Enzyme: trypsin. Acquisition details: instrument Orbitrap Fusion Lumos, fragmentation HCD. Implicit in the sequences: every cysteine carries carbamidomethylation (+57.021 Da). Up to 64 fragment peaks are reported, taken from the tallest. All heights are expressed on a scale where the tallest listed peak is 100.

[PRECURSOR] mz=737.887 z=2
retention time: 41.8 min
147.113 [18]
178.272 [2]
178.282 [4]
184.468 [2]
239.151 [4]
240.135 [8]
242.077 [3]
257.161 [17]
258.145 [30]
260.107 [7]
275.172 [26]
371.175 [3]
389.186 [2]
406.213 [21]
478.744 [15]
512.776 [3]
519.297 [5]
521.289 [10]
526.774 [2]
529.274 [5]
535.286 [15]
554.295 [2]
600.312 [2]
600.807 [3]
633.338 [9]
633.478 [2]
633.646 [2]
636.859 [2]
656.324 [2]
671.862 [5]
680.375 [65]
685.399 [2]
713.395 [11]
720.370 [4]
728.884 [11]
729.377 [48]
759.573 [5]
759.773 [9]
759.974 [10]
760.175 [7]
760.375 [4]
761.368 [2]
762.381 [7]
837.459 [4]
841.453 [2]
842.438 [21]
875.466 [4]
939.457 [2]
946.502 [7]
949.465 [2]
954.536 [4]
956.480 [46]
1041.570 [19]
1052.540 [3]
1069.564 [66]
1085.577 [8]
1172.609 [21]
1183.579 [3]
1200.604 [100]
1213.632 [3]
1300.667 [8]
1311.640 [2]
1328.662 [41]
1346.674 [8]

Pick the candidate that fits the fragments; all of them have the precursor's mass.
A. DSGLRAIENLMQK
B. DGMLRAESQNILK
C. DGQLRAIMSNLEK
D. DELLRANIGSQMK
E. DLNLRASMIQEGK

Answer: A (DSGLRAIENLMQK).

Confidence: 0.99
Ion assignments:
  147.113 y1
  242.077 b3-H2O
  257.161 y2-H2O
  258.145 y2-NH3
  260.107 int(MQ)
  275.172 y2
  389.186 y3-NH3
  406.213 y3
  478.744 b9++
  519.297 y4
  526.774 b10-NH3++
  529.274 b5
  535.286 b10++
  600.312 b6
  600.807 b11++
  633.338 y5
  636.859 y11++
  656.324 b12-NH3++
  671.862 y12-NH3++
  680.375 y12++
  685.399 a7
  713.395 b7
  728.884 precursor-H2O++
  729.377 precursor-NH3++
  762.381 y6
  842.438 b8
  875.466 y7
  939.457 b9-NH3
  946.502 y8
  956.480 b9
  1041.570 a10
  1052.540 b10-NH3
  1069.564 b10
  1085.577 y9-NH3
  1172.609 a11
  1183.579 b11-NH3
  1200.604 b11
  1300.667 a12
  1311.640 b12-NH3
  1328.662 b12